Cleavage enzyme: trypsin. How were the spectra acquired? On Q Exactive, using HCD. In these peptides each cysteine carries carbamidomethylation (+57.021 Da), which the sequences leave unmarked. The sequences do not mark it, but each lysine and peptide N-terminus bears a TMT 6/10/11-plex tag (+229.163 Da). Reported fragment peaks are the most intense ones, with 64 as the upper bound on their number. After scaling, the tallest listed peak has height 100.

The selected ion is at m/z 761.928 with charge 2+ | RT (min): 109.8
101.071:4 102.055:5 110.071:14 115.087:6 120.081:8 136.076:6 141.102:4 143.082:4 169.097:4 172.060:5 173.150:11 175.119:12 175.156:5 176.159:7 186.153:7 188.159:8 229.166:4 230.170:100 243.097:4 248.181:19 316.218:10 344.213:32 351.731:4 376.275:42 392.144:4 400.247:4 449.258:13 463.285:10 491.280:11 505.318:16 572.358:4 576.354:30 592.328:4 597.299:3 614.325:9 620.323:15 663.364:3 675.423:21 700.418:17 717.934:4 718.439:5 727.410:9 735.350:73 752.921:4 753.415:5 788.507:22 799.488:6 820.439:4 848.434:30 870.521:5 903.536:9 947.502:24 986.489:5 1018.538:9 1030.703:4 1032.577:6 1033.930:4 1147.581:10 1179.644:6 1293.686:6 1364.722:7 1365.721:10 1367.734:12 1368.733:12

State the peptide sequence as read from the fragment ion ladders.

Given a precursor m/z of 761.928 and a charge of 2+, the neutral mass equals 1521.841 Da.

y-ion series, C-terminus onward, starting at 19.018 (water plus a proton):
y1 376.275: +357.257 = K(+229.16)
y2 505.318: +129.043 = E
y3 576.354: +71.036 = A
y4 675.423: +99.069 = V
y5 788.507: +113.084 = L/I
y6 903.536: +115.029 = D
y7 1032.577: +129.041 = E
y8 1179.644: +147.067 = F
Gap from the last y ion to MH+: 343.20 = N with the terminal +229.16

b ladder, read from the N-terminal end, beginning with a proton (1.007):
b1 344.213: +343.206 = N with the terminal +229.16
b2 491.280: +147.067 = F
b3 620.323: +129.043 = E
b4 735.350: +115.027 = D
b5 848.434: +113.084 = L/I
b6 947.502: +99.068 = V
b7 1018.538: +71.036 = A
b8 1147.581: +129.043 = E
Mass difference, last b ion to MH+ minus H2O: 357.26 = K(+229.16)

The peptide matched here is NFEDIVAEK; its mass is calculated as 1521.844 Da. These steps cannot tell L from I.

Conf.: 99%
Assigned peaks:
230.17  whole tag
735.35  b(4)
376.28  y(1)
344.21  b(1)
848.43  b(5)
576.35  y(3)
947.50  b(6)
788.51  y(5)
675.42  y(4)
505.32  y(2)
620.32  b(3)
491.28  b(2)
1147.58  b(8)
463.29  a(2)
316.22  a(1)
1018.54  b(7)
903.54  y(6)
120.08  imm F
1179.64  y(8)
1032.58  y(7)
753.42  precursor-NH3²⁺
102.06  imm E
592.33  a(3)
752.92  precursor-H2O²⁺
820.44  a(5)
392.14  FED internal